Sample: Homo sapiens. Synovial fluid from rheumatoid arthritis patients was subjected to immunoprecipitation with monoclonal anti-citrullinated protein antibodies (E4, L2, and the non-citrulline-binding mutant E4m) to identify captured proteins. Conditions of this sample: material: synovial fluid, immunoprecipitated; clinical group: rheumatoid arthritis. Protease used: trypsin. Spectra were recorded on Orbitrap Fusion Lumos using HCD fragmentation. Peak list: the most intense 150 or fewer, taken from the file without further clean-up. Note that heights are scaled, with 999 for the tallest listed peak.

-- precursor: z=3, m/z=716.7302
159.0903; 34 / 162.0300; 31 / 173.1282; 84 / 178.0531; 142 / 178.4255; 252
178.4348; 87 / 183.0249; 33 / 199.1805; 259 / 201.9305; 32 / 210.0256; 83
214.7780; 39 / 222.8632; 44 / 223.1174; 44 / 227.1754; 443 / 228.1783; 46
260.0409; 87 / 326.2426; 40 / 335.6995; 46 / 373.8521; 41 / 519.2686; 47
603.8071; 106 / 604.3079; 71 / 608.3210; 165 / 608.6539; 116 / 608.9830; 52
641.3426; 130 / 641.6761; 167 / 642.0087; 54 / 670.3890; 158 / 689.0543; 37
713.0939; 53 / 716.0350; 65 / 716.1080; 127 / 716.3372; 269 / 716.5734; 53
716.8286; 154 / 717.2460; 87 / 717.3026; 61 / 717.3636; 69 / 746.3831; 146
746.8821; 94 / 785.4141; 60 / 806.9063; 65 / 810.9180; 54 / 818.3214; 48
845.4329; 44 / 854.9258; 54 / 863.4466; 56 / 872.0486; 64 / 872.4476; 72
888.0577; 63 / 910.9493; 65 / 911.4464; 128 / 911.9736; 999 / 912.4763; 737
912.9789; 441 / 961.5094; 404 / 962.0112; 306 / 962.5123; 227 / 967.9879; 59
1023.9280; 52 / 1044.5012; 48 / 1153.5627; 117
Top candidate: IIVPLNNRENISDPTSPLR
How sure: 90%
Alternatives: n/a
Modified residues: none
Calculated monoisotopic mass: 2147.1699 Da
Precursor error: -0.5 ppm
Cleavages seen: 7 of 18
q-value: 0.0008
Protein: Immunoglobulin J chain (JCHAIN, P01591)
Protein positions: 62-80
Organism: Homo sapiens
Observed mass: 2147.169 Da
Peak annotations:
a2 199.1805
b2 227.1754
b2 isotope 228.1783
b3 326.2426
y6^2 335.6995
y16^3 608.3210
y16^3 isotope 608.6539
y16^3 2nd isotope 608.9830
y17^3 641.3426
y17^3 isotope 641.6761
y17^3 2nd isotope 642.0087
y6 670.3890
y7 785.4141
y14^2 806.9063
y15^2 863.4466
y8 872.4476
y16^2 911.9736
y16^2 isotope 912.4763
y16^2 2nd isotope 912.9789
y17^2 961.5094
y17^2 isotope 962.0112
y17^2 2nd isotope 962.5123